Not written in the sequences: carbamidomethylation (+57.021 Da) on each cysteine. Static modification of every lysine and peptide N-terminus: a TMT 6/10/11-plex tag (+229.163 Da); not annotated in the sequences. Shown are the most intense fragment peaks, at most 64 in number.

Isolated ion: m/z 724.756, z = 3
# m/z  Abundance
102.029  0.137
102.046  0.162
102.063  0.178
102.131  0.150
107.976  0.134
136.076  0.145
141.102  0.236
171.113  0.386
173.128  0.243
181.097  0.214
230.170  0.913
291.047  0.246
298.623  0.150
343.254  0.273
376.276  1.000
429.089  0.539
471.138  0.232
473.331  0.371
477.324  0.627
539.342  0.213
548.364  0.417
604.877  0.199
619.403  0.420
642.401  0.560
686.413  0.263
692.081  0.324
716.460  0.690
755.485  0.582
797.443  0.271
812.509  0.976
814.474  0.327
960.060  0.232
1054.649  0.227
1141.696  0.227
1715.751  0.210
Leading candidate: LLEGIGLESLDSPAATK [0.99]
Calculated mass: 2171.2455 Da
Cleavages seen: 10 of 16
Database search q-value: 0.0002
Taxon: Rattus norvegicus
Order taken from the database: L2-G4, L7-E8, S9-S12
Identified fragments: 171.113 internal GI | 230.170 tag ion | 343.254 b1 | 376.276 y1 | 477.324 y2 | 548.364 y3 | 619.403 y4 | 642.401 b4 | 716.460 y5 | 755.485 b5 | 812.509 b6 | 1054.649 b8

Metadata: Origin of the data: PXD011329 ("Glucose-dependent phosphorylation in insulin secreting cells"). The sample originates from Rattus norvegicus. Digestion: trypsin. These spectra were measured on LTQ Orbitrap Elite.